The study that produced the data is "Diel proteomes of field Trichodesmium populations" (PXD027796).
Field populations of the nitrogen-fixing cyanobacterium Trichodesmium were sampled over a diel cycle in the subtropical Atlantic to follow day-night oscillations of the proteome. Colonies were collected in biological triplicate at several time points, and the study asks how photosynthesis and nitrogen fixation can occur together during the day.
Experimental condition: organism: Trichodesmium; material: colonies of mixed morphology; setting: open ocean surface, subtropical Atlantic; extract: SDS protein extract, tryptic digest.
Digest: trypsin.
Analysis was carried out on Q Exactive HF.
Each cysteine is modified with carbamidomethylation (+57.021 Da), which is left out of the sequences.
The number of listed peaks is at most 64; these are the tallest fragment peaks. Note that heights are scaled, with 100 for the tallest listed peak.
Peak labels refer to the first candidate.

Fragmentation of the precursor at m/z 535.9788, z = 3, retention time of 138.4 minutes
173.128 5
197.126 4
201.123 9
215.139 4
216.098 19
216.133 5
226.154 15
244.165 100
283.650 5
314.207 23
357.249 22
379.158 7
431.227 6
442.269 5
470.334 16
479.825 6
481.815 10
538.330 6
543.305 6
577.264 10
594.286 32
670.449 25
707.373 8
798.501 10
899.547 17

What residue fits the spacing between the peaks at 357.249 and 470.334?
A difference of 113.085 is observed; it matches leucine or isoleucine (L/I), residue mass 113.084.

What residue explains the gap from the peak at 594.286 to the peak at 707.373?
The gap is 113.087, which matches leucine or isoleucine (L/I), residue mass 113.084.

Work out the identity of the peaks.
y2 (244.17), y3 (357.25), y4 (470.33), y6 (670.45), y7 (798.50), y8 (899.55), b2 (216.13), b4 (431.23), b5 (594.29), b6 (707.37), y2-H2O (226.15), b5-NH3 (577.26), internal SL-CO (173.13), internal LT-H2O (197.13), internal SL (201.12), internal LT (215.14), internal TN (216.10), internal SLL (314.21), internal TNY (379.16)

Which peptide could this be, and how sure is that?
SKTNYLTQSLLLPK
ID confidence: 0.99

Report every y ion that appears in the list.
y2, y3, y4, y6, y7 and y8.

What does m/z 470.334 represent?
m/z 470.334 is assigned as y4, that is, the last 4 residues (LLPK), charge 1+.

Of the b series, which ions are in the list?
b2, b4, b5 and b6.